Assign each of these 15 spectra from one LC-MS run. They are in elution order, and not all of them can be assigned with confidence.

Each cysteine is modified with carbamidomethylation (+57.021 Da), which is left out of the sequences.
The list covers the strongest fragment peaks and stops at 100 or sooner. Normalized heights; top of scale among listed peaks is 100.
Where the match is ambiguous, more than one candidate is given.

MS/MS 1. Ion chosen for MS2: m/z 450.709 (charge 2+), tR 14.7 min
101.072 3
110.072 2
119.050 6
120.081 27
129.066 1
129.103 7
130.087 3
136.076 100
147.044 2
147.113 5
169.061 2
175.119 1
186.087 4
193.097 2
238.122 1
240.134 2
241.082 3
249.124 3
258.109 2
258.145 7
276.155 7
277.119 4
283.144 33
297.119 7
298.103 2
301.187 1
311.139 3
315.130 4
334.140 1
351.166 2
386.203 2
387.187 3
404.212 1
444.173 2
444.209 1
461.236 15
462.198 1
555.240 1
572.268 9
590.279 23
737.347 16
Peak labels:
101.072  imm(Q)
120.081  imm(F)
129.103  y1-H2O
130.087  y1-NH3
136.076  imm(Y)
147.113  y1
186.087  int GQ
249.124  int FE-CO
258.109  int QE
258.145  y2-H2O
276.155  y2
277.119  int FE
283.144  a2
297.119  int EGQ-H2O
311.139  b2
315.130  int EGQ
334.140  int FEG
386.203  y3-H2O
387.187  y3-NH3
404.212  y3
444.173  int EGQE
444.209  y4-NH3
461.236  y4
462.198  int FEGQ
572.268  y5-H2O
590.279  y5
737.347  y6
Putative peptide: YFEGQEK (prob. 0.99)

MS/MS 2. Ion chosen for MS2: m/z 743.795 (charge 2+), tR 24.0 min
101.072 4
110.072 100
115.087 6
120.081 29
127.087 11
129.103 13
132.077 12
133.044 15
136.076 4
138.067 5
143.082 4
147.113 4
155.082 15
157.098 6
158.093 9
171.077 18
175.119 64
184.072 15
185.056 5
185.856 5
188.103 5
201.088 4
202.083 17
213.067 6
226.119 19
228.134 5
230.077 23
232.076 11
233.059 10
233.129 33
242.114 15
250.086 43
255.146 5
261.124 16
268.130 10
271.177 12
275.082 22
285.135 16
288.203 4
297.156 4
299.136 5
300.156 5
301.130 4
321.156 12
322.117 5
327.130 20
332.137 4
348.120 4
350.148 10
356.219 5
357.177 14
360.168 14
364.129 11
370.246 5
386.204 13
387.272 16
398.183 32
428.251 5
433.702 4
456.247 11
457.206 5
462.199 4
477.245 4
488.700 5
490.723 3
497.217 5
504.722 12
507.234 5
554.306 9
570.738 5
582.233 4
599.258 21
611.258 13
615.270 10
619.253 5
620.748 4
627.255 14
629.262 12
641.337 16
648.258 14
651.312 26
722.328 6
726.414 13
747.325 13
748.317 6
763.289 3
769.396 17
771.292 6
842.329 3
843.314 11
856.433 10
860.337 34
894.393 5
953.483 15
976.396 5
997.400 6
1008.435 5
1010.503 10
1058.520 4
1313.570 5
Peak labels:
110.072  imm(H)
120.081  imm(F)
133.044  imm(C(cam))
136.076  imm(Y)
202.083  a2
230.077  b2
232.076  y2-H2O
250.086  y2
299.136  a3
327.130  b3
350.148  int HPD
364.129  y3
398.183  int PYH
488.700  b8++
497.217  int PDHF
599.258  a5
611.258  int PDHFN
619.253  b10++
620.748  y10-NH3++
627.255  b5
629.262  y10++
648.258  y5
747.325  int PYHPDH
763.289  y6
771.292  int PDHFNC
842.329  y7-H2O
843.314  y7-NH3
860.337  y7
976.396  b8
997.400  y8
Putative peptide: NDPYHPDHFNCA (prob. 0.99)

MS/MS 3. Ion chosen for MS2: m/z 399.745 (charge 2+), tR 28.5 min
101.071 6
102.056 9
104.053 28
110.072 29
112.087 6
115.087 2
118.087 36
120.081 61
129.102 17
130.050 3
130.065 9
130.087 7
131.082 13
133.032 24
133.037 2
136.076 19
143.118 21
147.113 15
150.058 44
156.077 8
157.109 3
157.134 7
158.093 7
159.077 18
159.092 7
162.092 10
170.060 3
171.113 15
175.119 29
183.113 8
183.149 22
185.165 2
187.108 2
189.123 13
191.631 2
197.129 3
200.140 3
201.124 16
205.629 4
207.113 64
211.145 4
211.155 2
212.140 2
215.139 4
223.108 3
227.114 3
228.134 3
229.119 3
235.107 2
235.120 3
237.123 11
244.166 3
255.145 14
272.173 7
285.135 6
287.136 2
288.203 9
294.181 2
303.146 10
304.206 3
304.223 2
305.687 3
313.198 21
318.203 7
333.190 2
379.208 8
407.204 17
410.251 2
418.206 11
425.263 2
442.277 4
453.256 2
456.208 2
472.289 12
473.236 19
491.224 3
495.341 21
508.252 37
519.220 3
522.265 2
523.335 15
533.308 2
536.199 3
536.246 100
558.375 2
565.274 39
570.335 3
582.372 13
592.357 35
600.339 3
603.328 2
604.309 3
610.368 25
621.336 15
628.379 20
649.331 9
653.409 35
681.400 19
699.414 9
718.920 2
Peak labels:
112.087  imm(R-NH3)
118.087  y1
171.113  y2-H2O
189.123  y2
205.629  b4++
305.687  b6++
313.198  b3
410.251  b4
495.341  a5
523.335  b5
582.372  a6
592.357  b6-H2O
610.368  b6
653.409  a7
681.400  b7
Putative peptide: RVGPISAV (prob. 0.40)

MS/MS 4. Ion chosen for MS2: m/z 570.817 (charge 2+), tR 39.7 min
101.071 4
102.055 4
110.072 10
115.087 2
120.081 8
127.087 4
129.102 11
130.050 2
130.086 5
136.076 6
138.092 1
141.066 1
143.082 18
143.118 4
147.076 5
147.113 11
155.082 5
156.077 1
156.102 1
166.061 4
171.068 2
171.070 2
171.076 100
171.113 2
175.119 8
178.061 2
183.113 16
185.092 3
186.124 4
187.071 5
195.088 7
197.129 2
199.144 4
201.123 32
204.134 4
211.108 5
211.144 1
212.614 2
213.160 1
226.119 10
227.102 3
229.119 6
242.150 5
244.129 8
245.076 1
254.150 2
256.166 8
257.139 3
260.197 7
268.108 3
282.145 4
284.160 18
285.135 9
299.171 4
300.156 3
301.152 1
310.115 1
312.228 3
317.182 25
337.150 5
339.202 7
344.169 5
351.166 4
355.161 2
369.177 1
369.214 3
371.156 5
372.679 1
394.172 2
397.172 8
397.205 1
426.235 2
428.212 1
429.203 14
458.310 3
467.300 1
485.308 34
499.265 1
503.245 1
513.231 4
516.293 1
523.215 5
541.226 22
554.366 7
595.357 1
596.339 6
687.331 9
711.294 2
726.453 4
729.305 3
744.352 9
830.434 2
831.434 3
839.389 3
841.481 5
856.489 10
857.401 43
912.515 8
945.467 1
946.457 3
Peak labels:
101.071  imm(Q)
102.055  a1
129.102  y1-H2O
130.086  y1-NH3
147.113  y1
201.123  a2
211.108  b2-H2O
229.119  b2
260.197  y2
282.145  b3-H2O
300.156  b3
339.202  int LQP
397.172  b4-H2O
428.212  int ADLQ
467.300  y4-H2O
485.308  y4
596.339  y5-NH3
726.453  y6
841.481  y7
912.515  y8
Putative peptide: EVADLQPQLK (prob. 0.99)

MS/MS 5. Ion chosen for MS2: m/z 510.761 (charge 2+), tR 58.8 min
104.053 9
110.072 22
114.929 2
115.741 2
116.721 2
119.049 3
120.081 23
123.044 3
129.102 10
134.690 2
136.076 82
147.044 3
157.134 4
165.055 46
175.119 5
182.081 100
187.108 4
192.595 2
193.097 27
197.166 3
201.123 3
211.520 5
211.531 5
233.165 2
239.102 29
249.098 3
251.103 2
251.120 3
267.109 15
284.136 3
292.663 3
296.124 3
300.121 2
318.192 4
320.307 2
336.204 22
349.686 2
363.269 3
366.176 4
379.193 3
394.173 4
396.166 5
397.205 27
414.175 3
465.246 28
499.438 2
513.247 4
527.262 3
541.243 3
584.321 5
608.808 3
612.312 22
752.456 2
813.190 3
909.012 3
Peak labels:
110.072  imm(H)
120.081  imm(F)
136.076  imm(Y)
182.081  y1
239.102  y2
249.098  int HE-H2O
267.109  int HE
296.124  y3
318.192  b3-H2O
336.204  b3
366.176  int VHE
396.166  int HEF-H2O
414.175  int HEF
465.246  b4
513.247  int VHEF
527.262  int HEFI
584.321  a5
612.312  b5
Putative peptide: VVHEFIGGY (prob. 0.99)

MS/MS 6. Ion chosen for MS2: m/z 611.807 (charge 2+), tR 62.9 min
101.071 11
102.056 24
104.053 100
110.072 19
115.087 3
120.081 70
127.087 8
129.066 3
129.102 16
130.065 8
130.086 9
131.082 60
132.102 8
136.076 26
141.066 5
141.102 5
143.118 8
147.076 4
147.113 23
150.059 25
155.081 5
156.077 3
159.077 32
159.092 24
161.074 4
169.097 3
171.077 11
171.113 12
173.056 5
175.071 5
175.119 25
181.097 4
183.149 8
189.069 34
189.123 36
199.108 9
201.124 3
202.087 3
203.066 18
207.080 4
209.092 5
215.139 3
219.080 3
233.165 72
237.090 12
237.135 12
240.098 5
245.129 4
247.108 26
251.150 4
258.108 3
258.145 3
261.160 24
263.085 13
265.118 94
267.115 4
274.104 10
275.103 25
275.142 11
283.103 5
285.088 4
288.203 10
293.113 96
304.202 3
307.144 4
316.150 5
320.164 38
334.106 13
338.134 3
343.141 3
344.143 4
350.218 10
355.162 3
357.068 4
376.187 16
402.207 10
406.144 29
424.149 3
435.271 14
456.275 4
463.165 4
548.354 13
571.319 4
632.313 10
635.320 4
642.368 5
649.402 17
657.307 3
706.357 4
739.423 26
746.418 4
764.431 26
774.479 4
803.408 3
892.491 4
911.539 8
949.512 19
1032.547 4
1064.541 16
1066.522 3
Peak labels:
101.071  imm(Q)
120.081  imm(F)
131.082  a2
141.066  b2-H2O
159.077  b2
175.119  y1
274.104  b3
288.203  y2
435.271  y3
548.354  y4
649.402  y5
746.418  y6-H2O
764.431  y6
892.491  y7
949.512  y8
1064.541  y9
Putative peptide: SADGQDTLFLR (prob. 0.99)

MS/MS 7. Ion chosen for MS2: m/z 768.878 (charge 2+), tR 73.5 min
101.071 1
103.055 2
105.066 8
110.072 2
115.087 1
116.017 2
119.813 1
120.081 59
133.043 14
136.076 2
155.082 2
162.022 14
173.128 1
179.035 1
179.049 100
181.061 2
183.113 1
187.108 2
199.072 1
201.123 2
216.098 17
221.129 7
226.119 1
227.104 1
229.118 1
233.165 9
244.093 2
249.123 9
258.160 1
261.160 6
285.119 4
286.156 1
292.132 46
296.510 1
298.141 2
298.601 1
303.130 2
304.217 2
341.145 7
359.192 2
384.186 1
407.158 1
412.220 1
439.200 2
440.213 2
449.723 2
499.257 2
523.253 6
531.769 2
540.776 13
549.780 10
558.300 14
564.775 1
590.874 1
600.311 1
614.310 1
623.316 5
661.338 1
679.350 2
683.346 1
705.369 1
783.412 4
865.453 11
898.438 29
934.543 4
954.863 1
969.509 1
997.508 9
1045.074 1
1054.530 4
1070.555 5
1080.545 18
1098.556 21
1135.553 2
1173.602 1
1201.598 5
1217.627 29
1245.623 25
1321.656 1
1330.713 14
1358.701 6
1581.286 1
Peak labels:
101.071  imm(Q)
120.081  imm(F)
133.043  imm(C(cam))
155.082  int PG
173.128  int VT-CO
179.049  y1
183.113  int VT-H2O
187.108  int SV
199.072  b2-NH3
201.123  int VT
216.098  b2
221.129  int TF-CO
226.119  int PGA
233.165  int FI-CO
244.093  int GAD
249.123  int TF
261.160  int FI
285.119  b3-H2O
292.132  y2
303.130  b3
341.145  int PGAD
384.186  b4-H2O
439.200  y3
440.213  int PGADV
449.723  b9++
499.257  b10++
540.776  b11-H2O++
549.780  b11++
558.300  b5
614.310  b12-H2O++
623.316  b12++
661.338  y12++
783.412  b8
898.438  b9
969.509  a10
997.508  b10
1070.555  a11
1080.545  b11-H2O
1098.556  b11
1135.553  y10
1217.627  a12
1245.623  b12
1321.656  y12
1330.713  a13
1358.701  b13
Putative peptide: SQSVRPGADVTFIC (prob. 0.99)

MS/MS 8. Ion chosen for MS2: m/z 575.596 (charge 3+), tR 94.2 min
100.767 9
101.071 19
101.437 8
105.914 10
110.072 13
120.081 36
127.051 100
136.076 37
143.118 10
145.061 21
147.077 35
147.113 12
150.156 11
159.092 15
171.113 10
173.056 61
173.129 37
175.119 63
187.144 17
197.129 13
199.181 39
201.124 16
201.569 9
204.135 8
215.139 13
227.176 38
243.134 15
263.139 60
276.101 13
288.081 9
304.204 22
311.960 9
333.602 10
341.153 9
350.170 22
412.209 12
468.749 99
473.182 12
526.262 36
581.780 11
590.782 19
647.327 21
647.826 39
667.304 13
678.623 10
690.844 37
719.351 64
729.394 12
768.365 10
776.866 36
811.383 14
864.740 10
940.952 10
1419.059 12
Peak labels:
120.081  imm(F)
145.061  a2
173.056  b2
173.129  int SL-CO
175.119  y1
201.124  int SL
215.139  int LE-CO
243.134  int LE
288.081  b3
412.209  y6++
468.749  y7++
526.262  y8++
581.780  y9-H2O++
590.782  y9++
647.327  y10++
667.304  y5
690.844  y11++
719.351  y12++
776.866  y13++
Putative peptide: GDDGSLEDIRTEFDR (prob. 0.99)

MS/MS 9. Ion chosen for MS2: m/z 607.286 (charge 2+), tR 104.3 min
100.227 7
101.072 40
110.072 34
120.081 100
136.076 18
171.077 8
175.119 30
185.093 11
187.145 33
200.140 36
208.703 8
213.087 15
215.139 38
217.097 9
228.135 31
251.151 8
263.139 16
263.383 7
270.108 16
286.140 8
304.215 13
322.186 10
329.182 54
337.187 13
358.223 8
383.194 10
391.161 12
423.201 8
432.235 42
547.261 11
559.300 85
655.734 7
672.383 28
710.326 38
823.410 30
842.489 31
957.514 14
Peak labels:
101.072  imm(Q)
120.081  imm(F)
136.076  imm(Y)
175.119  y1
391.161  b3
432.235  y3
547.261  y4
710.326  y5
823.410  y6
Putative peptide: FDQLYDAWR (prob. 0.99)

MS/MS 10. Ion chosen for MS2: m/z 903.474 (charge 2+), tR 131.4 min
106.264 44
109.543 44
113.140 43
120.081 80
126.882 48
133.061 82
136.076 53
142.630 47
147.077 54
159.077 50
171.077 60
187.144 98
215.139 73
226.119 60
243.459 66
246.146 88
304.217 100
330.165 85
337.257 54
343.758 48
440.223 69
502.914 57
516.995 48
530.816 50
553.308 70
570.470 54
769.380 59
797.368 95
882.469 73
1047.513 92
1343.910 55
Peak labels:
133.061  y1
187.144  a2
215.139  b2
226.119  int GPA
246.146  y2
330.165  b3
440.223  int PADR
553.308  int PADRL
769.380  b7
882.469  b8
Putative peptide: TLDPADRLPGPAGDLALN (prob. 0.90)

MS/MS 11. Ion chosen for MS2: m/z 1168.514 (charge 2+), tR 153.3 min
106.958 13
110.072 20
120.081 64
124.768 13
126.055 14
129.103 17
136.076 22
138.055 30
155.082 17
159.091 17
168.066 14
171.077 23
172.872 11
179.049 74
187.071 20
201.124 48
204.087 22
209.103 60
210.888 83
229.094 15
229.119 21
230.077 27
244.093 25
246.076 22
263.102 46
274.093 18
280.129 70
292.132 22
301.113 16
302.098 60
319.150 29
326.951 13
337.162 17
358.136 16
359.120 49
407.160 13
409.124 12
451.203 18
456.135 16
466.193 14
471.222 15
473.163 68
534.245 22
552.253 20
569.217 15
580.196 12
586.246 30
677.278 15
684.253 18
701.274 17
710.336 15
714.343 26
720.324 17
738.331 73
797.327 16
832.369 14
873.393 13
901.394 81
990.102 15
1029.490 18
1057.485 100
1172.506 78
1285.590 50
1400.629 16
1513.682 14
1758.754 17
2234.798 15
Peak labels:
110.072  imm(H)
120.081  imm(F)
136.076  imm(Y)
159.091  imm(W)
187.071  int AD
201.124  int DI-CO
209.103  b2
229.094  int NN
229.119  int DI
230.077  int DN
244.093  int NE
263.102  y2-NH3
280.129  y2
301.113  int ADN
319.150  b3-H2O
337.162  b3
358.136  int NNE
359.120  int NED
451.203  b5
466.193  y4
471.222  int INNE
473.163  int NNED
534.245  b6-H2O
552.253  b6
677.278  y6-NH3
710.336  a7
720.324  b7-H2O
738.331  b7
873.393  a8
901.394  b8
1029.490  a10
1057.485  b10
1172.506  b11
1285.590  b12
1513.682  b14
Putative peptide: HAQGGTWYGVDINNEDIADNF (prob. 0.99)

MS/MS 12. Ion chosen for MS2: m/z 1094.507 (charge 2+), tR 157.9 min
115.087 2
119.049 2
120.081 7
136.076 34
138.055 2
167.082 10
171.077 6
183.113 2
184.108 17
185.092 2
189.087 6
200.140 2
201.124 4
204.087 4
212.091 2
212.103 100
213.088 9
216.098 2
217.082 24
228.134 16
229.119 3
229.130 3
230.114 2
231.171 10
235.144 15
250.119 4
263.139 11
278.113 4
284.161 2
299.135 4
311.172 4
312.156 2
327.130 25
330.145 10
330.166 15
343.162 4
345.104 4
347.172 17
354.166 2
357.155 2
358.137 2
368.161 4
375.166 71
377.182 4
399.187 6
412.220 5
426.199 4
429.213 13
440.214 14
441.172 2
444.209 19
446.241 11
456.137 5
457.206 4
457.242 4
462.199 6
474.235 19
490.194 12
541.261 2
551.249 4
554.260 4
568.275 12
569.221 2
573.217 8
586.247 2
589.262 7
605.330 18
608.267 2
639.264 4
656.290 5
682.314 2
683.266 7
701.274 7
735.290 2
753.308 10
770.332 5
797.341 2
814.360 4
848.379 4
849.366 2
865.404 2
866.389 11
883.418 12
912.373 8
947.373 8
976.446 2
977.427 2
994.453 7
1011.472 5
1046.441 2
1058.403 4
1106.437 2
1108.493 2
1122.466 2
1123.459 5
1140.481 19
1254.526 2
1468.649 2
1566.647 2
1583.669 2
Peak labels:
136.076  imm(Y)
189.087  a2
217.082  b2
231.171  y2
312.156  b3-H2O
327.130  int NPD
330.166  b3
343.162  int DLN
345.104  int GGDD
358.137  int QGGD
375.166  int PNY
377.182  int NYV
426.199  b4-H2O
440.214  int DLNP
441.172  int NPDN
444.209  b4
474.235  int PNYV
490.194  int DPNY
541.261  b5
568.275  int PDNLQ
605.330  y5
639.264  b6-NH3
656.290  b6
753.308  b7-NH3
770.332  b7
865.404  b8-H2O
866.389  b8-NH3
883.418  b8
994.453  b9-NH3
1011.472  b9
1108.493  b11-NH3
1468.649  b14
1566.647  b15-NH3
1583.669  b15
Putative peptide: TDLNPDNLQGGDDLDPNYVL (prob. 0.99)

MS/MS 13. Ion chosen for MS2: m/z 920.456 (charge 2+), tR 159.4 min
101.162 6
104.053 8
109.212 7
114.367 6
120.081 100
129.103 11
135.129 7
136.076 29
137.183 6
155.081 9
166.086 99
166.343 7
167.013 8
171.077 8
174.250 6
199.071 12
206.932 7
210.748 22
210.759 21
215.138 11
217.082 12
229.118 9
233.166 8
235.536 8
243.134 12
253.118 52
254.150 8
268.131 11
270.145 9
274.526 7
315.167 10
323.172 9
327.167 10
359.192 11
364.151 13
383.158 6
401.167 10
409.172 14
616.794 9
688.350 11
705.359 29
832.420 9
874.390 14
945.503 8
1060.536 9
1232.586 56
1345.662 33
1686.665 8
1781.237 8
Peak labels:
120.081  imm(F)
166.086  y1
199.071  int ES-H2O
215.138  int IE-CO
217.082  int ES
229.118  int ID
243.134  int IE
253.118  y2
270.145  int PAT
327.167  int PATG
359.192  b3
364.151  y3-H2O
401.167  int IDGD
616.794  b12++
832.420  b8
945.503  b9
1060.536  b10
1232.586  b12
1345.662  b13
Putative peptide: KTEPATGFIDGDLIESF (prob. 0.99)

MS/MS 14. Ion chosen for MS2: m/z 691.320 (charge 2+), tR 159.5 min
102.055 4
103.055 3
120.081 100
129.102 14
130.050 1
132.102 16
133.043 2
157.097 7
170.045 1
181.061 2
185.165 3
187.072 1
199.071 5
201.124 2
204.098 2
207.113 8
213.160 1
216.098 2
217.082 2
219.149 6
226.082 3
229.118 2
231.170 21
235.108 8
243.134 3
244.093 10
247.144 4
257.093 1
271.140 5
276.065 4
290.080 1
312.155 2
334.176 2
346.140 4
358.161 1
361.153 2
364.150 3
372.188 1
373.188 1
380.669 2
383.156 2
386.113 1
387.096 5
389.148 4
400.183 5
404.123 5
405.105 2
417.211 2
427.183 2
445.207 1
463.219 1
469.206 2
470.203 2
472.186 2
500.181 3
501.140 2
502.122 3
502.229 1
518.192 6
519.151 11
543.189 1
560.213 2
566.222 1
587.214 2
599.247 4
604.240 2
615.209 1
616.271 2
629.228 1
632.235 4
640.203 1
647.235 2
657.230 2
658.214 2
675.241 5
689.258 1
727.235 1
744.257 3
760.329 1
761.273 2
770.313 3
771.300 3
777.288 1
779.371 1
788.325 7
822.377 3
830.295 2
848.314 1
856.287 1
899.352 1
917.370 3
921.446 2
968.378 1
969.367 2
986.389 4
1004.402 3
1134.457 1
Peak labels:
102.055  imm(E)
120.081  imm(F)
129.102  a2
132.102  y1
133.043  imm(C(cam))
157.097  b2
199.071  int ES-H2O
201.124  int DI-CO
207.113  int SF-CO
213.160  y2-H2O
216.098  int NE-CO
217.082  int ES
219.149  int FV-CO
226.082  int NE-H2O
229.118  int DI
231.170  y2
235.108  int SF
243.134  int IE
244.093  int NE
247.144  int FV
271.140  b3
276.065  int CD
290.080  int EC
334.176  int SFV
346.140  int ESF-H2O
358.161  int DIE
364.150  int ESF
372.188  a4
383.156  b4-NH3
386.113  int NEC-H2O
387.096  int ECD-H2O
389.148  int CDI
400.183  b4
404.123  int NEC
405.105  int ECD
463.219  int ESFV
518.192  int ECDI
519.151  int NECD
543.189  b5-NH3
560.213  b5
657.230  b6-H2O
658.214  b6-NH3
675.241  b6
760.329  a7
770.313  b7-H2O
771.300  b7-NH3
788.325  b7
899.352  b8-H2O
917.370  b8
986.389  b9-H2O
1004.402  b9
Putative peptide: GVNECDIESFVL (prob. 0.99)

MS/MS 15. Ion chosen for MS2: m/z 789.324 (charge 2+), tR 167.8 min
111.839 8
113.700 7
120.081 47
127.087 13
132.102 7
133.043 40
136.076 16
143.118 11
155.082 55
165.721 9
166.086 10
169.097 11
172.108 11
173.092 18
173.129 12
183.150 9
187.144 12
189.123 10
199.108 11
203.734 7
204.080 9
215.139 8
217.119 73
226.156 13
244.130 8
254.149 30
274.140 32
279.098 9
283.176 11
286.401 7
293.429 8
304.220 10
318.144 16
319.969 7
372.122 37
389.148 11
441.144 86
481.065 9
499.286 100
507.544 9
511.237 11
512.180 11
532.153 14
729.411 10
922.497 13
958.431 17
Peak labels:
120.081  imm(F)
133.043  a1
136.076  imm(Y)
199.108  y2-H2O
217.119  y2
274.140  y3
318.144  int PGY
389.148  b3
958.431  y9
Putative peptide: CDLCAPGYYGFGPT (prob. 0.80)

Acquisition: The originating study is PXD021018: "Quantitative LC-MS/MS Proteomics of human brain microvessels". The material is from Homo sapiens. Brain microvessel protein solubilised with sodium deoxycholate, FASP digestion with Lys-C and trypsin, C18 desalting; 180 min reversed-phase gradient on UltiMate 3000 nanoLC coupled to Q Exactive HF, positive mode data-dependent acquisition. Recorded for this sample: material: brain microvessels; extract: tryptic peptides (FASP). Digestion was done with trypsin. Instrument: Q Exactive HF, HCD.